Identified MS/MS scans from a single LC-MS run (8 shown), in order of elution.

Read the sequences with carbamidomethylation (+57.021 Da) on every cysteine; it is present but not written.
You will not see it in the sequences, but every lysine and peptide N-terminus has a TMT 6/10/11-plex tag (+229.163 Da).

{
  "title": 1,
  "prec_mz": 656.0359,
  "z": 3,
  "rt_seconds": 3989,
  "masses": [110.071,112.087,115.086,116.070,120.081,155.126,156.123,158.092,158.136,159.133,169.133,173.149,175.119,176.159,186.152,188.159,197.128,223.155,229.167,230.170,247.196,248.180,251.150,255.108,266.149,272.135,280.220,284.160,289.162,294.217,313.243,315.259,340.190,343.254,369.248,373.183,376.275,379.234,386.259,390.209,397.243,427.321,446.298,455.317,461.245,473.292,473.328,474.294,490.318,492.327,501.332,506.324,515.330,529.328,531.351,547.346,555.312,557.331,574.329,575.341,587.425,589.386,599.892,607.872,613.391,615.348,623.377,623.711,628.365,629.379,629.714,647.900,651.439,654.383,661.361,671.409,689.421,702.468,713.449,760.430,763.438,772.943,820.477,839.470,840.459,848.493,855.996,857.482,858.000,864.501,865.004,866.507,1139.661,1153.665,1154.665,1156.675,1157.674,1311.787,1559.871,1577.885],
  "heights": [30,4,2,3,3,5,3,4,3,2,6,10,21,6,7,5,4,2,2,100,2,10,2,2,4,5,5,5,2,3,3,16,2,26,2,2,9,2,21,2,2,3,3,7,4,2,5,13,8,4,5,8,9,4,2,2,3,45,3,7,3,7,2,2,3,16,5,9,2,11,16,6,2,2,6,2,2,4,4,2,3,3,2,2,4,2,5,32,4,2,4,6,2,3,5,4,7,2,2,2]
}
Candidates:
1. LMT[Phospho]PKPVSIATNR (99%)
Calculated monoisotopic mass: 1965.0888 Da
Precursor error: -1.5 ppm
Intensity explained: 51%
Bond coverage: 12 of 12
Residues the ladder does not order: none
Explained peaks: 112.087 = immonium R-NH3, 158.092 = y1-NH3, 175.119 = y1, 230.170 = intact tag, 266.149 = internal PVS-H2O, 272.135 = y2-NH3, 284.160 = internal PVS, 289.162 = y2, 315.259 = a1, 343.254 = b1, 373.183 = y3-NH3, 390.209 = y3, 397.243 = internal PVSI, 446.298 = a2, 461.245 = y4, 474.294 = b2, 506.324 = b5-H3PO4²⁺, 555.312 = b5²⁺, 557.331 = b3-H3PO4, 574.329 = y5, 607.872 = y9²⁺, 623.377 = prec-H3PO4³⁺, 623.711 = prec-H3PO4³⁺+i, 647.900 = b8-H3PO4²⁺, 651.439 = internal PKPV, 654.383 = b4-H3PO4, 661.361 = y6, 760.430 = y7, 763.438 = y12-H3PO4²⁺, 839.470 = b11²⁺, 840.459 = y8-NH3, 857.482 = y8, 1311.787 = y10, 1559.871 = b10-NH3

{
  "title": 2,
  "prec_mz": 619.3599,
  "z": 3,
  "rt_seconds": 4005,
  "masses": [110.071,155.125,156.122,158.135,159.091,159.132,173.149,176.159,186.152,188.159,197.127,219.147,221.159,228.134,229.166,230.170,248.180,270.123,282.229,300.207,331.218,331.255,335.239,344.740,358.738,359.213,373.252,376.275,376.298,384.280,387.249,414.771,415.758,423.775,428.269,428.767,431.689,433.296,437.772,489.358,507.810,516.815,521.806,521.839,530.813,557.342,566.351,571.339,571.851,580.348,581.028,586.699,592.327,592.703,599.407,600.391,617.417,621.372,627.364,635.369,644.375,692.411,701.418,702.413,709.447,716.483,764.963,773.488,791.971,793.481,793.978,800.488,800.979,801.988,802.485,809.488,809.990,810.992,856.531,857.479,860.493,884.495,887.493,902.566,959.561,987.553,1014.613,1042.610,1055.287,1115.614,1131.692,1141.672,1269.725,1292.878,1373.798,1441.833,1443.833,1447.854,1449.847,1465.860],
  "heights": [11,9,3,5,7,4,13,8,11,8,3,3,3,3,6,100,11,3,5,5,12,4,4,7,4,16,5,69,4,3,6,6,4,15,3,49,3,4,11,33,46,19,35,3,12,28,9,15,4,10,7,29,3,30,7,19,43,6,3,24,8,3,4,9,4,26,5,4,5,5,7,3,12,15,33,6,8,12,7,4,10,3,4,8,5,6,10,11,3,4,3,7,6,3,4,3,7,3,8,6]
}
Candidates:
1. EKGT[Phospho]WVQLK (99%)
Calculated monoisotopic mass: 1855.0577 Da
Precursor error: +0.1 ppm
Intensity explained: 45%
Bond coverage: 7 of 8
Residues the ladder does not order: W5-V6
Explained peaks: 159.091 = immonium W, 230.170 = intact tag, 331.218 = a1, 358.738 = b2²⁺, 359.213 = b1, 376.275 = y1, 387.249 = b3²⁺, 428.767 = b4-H3PO4²⁺, 489.358 = y2, 521.806 = b5-H3PO4²⁺, 571.339 = b6-H3PO4²⁺, 586.699 = prec-H3PO4³⁺, 599.407 = y3-H2O, 600.391 = y3-NH3, 617.417 = y3, 635.369 = b7-H3PO4²⁺, 773.488 = b3, 856.531 = b4-H3PO4, 902.566 = y5, 1042.610 = b5-H3PO4, 1141.672 = b6-H3PO4, 1269.725 = b7-H3PO4

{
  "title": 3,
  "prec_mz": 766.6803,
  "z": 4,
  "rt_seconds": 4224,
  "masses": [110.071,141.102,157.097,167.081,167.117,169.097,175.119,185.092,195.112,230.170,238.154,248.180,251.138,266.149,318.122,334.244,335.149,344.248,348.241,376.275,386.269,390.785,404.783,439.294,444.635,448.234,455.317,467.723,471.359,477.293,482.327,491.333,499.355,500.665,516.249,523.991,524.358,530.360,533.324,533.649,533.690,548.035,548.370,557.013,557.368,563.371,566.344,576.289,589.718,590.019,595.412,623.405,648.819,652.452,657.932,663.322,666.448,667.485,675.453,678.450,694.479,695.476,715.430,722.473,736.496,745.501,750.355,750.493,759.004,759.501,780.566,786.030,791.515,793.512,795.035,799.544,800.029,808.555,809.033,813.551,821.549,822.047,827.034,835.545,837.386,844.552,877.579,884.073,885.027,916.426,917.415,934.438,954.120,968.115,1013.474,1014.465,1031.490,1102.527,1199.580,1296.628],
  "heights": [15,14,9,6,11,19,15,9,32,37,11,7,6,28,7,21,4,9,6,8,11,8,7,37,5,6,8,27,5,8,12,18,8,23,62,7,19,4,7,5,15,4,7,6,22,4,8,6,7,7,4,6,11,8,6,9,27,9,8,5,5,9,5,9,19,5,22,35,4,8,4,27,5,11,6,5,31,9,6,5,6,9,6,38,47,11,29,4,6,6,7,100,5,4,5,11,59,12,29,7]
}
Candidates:
1. RIPVLS[Phospho]PKPAVAPPAPPSSSQLCR (99%)
Calculated monoisotopic mass: 3062.6870 Da
Precursor error: +1.7 ppm
Intensity explained: 70%
Bond coverage: 19 of 23
Residues the ladder does not order: P3-V4, S6-K8, P9-A10
Explained peaks: 141.102 = internal PA-CO, 157.097 = internal PS-CO, 167.081 = internal PS-H2O, 167.117 = internal PP-CO, 169.097 = internal PA, 175.119 = y1, 185.092 = internal PS, 195.112 = internal PP, 230.170 = intact tag, 266.149 = internal APP, 318.122 = y2-NH3, 335.149 = y2, 348.241 = b4²⁺, 386.269 = b1, 404.783 = b5²⁺, 439.294 = b6-H3PO4²⁺, 448.234 = y3, 455.317 = internal PK, 467.723 = y8²⁺, 471.359 = a2, 477.293 = b8³⁺, 482.327 = b2-NH3, 499.355 = b2, 516.249 = y9²⁺, 533.324 = b10³⁺, 566.344 = b11³⁺, 576.289 = y4, 590.019 = b12³⁺, 623.405 = internal PKPA, 648.819 = y12²⁺, 663.322 = y5, 666.448 = b8-H3PO4²⁺, 678.450 = b4-NH3, 695.476 = b4, 715.430 = b8²⁺, 722.473 = internal PKPAV, 750.355 = y6, 750.493 = b10-H3PO4²⁺, 780.566 = a5, 793.512 = internal PKPAVA, 800.029 = b11-H3PO4²⁺, 808.555 = b5, 835.545 = b12-H3PO4²⁺, 837.386 = y7, 877.579 = b6-H3PO4, 884.073 = b13-H3PO4²⁺, 916.426 = y8-H2O, 917.415 = y8-NH3, 934.438 = y8, 968.115 = b15-H3PO4²⁺, 1013.474 = y9-H2O, 1014.465 = y9-NH3, 1031.490 = y9, 1102.527 = y10, 1199.580 = y11, 1296.628 = y12

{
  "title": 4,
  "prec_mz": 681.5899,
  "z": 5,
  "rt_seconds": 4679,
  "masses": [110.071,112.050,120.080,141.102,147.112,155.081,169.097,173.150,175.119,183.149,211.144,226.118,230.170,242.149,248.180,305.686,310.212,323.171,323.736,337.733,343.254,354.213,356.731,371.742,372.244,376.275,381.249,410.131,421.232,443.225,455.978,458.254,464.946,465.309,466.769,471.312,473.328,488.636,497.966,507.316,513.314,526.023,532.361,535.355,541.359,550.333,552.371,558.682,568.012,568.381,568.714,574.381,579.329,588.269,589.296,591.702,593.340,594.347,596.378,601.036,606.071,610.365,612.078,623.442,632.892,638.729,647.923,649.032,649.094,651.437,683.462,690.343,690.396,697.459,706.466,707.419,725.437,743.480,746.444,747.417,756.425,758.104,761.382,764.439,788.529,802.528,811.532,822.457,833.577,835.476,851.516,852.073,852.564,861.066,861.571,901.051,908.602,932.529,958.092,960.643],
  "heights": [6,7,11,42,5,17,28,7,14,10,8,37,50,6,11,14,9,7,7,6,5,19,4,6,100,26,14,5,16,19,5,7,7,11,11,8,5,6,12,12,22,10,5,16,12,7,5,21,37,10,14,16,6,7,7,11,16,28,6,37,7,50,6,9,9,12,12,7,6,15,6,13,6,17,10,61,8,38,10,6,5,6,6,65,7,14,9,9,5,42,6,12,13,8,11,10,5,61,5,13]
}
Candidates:
1. SKS[Phospho]PPKVPIVIQDDSLPAGPPPQIR (95%)
2. S[Phospho]KSPPKVPIVIQDDSLPAGPPPQIR (5%)
Calculated monoisotopic mass: 3402.9249 Da
Precursor error: -3.4 ppm
Intensity explained: 65%
Bond coverage: 15 of 24
Residues the ladder does not order: S1-K2, P4-K6, P8-I9, Q12-D14, S15-L16, P22-I24
Explained peaks under the best match: 141.102 = internal PA-CO, 155.081 = internal GP, 169.097 = internal PA, 175.119 = y1, 183.149 = internal PI-CO, 211.144 = internal PI, 226.118 = internal PQ, 230.170 = intact tag, 242.149 = internal IQ, 305.686 = y5²⁺, 310.212 = internal VPI, 323.171 = internal PPQ, 337.733 = b2²⁺, 354.213 = y6²⁺, 372.244 = b3-H3PO4²⁺, 421.232 = b3²⁺, 458.254 = y9-NH3²⁺, 464.946 = b6³⁺, 466.769 = y9²⁺, 497.966 = b7³⁺, 513.314 = y4, 552.371 = internal PPK, 568.012 = b9³⁺, 593.340 = y5-NH3, 601.036 = b10³⁺, 610.365 = y5, 638.729 = b11³⁺, 647.923 = b6-H3PO4²⁺, 651.437 = internal PPKV, 690.396 = y6-NH3, 697.459 = b7-H3PO4²⁺, 707.419 = y6, 743.480 = b3-H3PO4, 746.444 = b7²⁺, 747.417 = y7-NH3, 758.104 = b14³⁺, 764.439 = y7, 802.528 = b9-H3PO4²⁺, 835.476 = y8, 851.516 = b9²⁺, 861.571 = internal PPKVPI, 901.051 = b10²⁺, 908.602 = b11-H3PO4²⁺, 932.529 = y9

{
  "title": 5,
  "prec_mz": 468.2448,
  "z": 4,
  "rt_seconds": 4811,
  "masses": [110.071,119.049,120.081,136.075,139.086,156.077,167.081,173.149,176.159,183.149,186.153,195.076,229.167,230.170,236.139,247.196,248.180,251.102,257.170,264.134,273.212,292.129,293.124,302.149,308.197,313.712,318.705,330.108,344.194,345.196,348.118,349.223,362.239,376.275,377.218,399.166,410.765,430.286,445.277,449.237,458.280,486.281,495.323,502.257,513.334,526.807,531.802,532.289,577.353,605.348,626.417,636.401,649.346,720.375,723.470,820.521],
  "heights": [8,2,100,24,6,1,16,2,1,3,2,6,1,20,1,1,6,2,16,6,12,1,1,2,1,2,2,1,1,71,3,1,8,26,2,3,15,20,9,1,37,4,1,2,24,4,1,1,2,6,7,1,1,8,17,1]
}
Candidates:
1. DLFDYS[Phospho]PPLHK (99%)
Calculated monoisotopic mass: 1868.9479 Da
Precursor error: +1.1 ppm
Intensity explained: 82%
Bond coverage: 9 of 10
Residues the ladder does not order: Y5-S6
Explained peaks: 110.071 = immonium H, 120.081 = immonium F, 136.075 = immonium Y, 230.170 = intact tag, 257.170 = y2²⁺, 308.197 = internal PPL, 313.712 = y3²⁺, 345.196 = b1, 362.239 = y4²⁺, 376.275 = y1, 410.765 = y5²⁺, 430.286 = a2, 445.277 = y6-H3PO4²⁺, 458.280 = b2, 495.323 = y2-H2O, 513.334 = y2, 526.807 = y7-H3PO4²⁺, 577.353 = a3, 605.348 = b3, 626.417 = y3, 720.375 = b4, 723.470 = y4, 820.521 = y5

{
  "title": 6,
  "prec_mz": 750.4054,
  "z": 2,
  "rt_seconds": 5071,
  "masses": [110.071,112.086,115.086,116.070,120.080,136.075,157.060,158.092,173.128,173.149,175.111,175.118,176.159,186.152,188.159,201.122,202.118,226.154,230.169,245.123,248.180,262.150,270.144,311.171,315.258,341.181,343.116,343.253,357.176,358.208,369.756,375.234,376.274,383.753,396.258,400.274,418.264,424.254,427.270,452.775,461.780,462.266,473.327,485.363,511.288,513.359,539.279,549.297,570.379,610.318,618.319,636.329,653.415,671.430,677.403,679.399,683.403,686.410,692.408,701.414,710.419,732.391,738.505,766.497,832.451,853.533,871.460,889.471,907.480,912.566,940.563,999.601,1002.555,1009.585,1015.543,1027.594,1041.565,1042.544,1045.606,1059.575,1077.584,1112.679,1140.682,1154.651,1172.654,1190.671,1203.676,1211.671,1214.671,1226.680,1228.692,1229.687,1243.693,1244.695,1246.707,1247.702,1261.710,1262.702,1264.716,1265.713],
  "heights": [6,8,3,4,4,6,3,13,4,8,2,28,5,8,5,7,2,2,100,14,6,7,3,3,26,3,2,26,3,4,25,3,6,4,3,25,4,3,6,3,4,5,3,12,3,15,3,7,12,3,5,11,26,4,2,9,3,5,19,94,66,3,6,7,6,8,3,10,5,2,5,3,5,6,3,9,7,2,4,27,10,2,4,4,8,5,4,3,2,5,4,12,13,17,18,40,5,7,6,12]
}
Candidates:
1. LGLGT[Phospho]LSSSLSR (85%)
2. LGLGTLS[Phospho]SSLSR (15%)
Calculated monoisotopic mass: 1498.7959 Da
Precursor error: +0.2 ppm
Intensity explained: 53%
Bond coverage: 10 of 11
Residues the ladder does not order: T5-L6
Explained peaks under the best match: 112.086 = immonium R-NH3, 158.092 = y1-NH3, 173.128 = internal LS-CO, 175.118 = y1, 201.122 = internal LS, 230.169 = intact tag, 245.123 = y2-NH3, 262.150 = y2, 315.258 = a1, 343.253 = b1, 358.208 = y3-NH3, 375.234 = y3, 400.274 = b2, 462.266 = y4, 485.363 = a3, 513.359 = b3, 549.297 = y5, 570.379 = b4, 618.319 = y6-H2O, 636.329 = y6, 653.415 = b5-H3PO4, 701.414 = prec-H3PO4²⁺, 732.391 = y7-NH3, 766.497 = b6-H3PO4, 832.451 = y8-H3PO4, 853.533 = b7-H3PO4, 889.471 = y9-H3PO4, 940.563 = b8-H3PO4, 1002.555 = y10-H3PO4, 1027.594 = b9-H3PO4, 1059.575 = y11-H3PO4, 1140.682 = b10-H3PO4

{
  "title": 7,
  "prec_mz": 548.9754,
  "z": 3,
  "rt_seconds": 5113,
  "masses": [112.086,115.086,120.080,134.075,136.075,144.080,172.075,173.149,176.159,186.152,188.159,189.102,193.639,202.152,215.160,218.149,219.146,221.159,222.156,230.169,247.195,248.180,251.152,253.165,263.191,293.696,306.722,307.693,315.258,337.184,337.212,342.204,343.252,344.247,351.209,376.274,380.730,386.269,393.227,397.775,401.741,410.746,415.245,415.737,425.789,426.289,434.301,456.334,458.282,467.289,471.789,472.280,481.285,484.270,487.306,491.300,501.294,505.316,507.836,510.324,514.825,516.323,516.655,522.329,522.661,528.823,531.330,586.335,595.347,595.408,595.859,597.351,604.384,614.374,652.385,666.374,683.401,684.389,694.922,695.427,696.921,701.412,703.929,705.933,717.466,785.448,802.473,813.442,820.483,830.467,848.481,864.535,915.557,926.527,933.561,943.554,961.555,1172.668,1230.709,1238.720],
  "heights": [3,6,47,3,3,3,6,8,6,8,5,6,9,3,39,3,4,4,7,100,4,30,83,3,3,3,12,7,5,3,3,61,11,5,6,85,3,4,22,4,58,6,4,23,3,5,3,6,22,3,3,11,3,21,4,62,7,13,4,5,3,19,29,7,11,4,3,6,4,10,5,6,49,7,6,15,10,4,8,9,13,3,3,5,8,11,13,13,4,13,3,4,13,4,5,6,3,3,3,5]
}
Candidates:
1. RDLS[Phospho]FLLDK (99%)
Calculated monoisotopic mass: 1643.9054 Da
Precursor error: -0.6 ppm
Intensity explained: 51%
Bond coverage: 8 of 8
Residues the ladder does not order: none
Explained peaks: 112.086 = immonium R-NH3, 120.080 = immonium F, 193.639 = b1²⁺, 230.169 = intact tag, 251.152 = b2²⁺, 307.693 = b3²⁺, 342.204 = b4-H3PO4²⁺, 376.274 = y1, 386.269 = b1, 415.737 = b5-H3PO4²⁺, 472.280 = b6-H3PO4²⁺, 484.270 = b2-NH3, 491.300 = y2, 501.294 = b2, 528.823 = b7-H3PO4²⁺, 586.335 = b8-H3PO4²⁺, 597.351 = b3-NH3, 604.384 = y3, 614.374 = b3, 683.401 = b4-H3PO4, 717.466 = y4, 830.467 = b5-H3PO4, 864.535 = y5, 933.561 = y6-H3PO4, 943.554 = b6-H3PO4

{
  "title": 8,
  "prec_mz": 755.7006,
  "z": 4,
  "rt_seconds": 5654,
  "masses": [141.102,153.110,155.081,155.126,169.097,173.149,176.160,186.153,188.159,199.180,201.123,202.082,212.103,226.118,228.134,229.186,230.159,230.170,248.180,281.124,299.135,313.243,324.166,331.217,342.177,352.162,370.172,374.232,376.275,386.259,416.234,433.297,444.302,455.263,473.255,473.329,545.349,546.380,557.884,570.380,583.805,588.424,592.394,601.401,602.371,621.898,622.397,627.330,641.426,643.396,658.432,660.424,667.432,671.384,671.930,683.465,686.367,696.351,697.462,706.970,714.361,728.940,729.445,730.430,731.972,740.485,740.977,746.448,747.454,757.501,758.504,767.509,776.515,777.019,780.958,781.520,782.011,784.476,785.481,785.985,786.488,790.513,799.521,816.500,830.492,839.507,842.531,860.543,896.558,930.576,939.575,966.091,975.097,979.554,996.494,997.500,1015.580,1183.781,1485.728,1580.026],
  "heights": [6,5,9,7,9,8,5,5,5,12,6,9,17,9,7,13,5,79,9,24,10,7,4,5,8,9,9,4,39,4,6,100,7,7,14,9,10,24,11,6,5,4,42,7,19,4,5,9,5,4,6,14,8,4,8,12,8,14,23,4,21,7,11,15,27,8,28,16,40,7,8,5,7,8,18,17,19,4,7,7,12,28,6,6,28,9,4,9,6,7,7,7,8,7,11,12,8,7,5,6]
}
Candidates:
1. TITLVKS[Phospho]PISVPGGSALISNLGK (99%)
Calculated monoisotopic mass: 3018.7703 Da
Precursor error: +1.0 ppm
Intensity explained: 56%
Bond coverage: 14 of 22
Residues the ladder does not order: S7-I9, S10-V11, P12-L17
Explained peaks: 155.081 = internal PG, 201.123 = internal IS, 202.082 = internal SN, 212.103 = internal PGG, 228.134 = internal NL, 230.170 = intact tag, 299.135 = internal PGGS, 331.217 = b1, 370.172 = internal PGGSA, 374.232 = y5²⁺, 376.275 = y1, 433.297 = y2, 444.302 = b2, 545.349 = b3, 546.380 = y3, 557.884 = b6²⁺, 592.394 = b7-H3PO4²⁺, 643.396 = y4-NH3, 658.432 = b4, 660.424 = y4, 697.462 = b9-H3PO4²⁺, 729.445 = y5-H2O, 730.430 = y5-NH3, 740.977 = b10-H3PO4²⁺, 746.448 = b9²⁺, 747.454 = y5, 757.501 = b5, 780.958 = b10-H2O²⁺, 790.513 = b11-H3PO4²⁺, 830.492 = b11-H2O²⁺, 839.507 = b11²⁺, 842.531 = y6-H2O, 860.543 = y6, 939.575 = b15-H3PO4²⁺, 975.097 = b16-H3PO4²⁺, 979.554 = b15-H2O²⁺, 1183.781 = b7-H3PO4, 1580.026 = b11-H3PO4

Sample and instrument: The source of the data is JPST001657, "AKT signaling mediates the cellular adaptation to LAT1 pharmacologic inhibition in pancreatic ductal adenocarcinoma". Organism of origin: Homo sapiens. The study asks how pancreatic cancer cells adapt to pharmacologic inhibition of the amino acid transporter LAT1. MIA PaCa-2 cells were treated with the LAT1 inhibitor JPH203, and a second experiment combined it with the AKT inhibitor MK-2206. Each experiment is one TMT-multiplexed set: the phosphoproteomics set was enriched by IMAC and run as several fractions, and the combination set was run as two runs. The protease here was trypsin. Spectra were acquired on Q Exactive.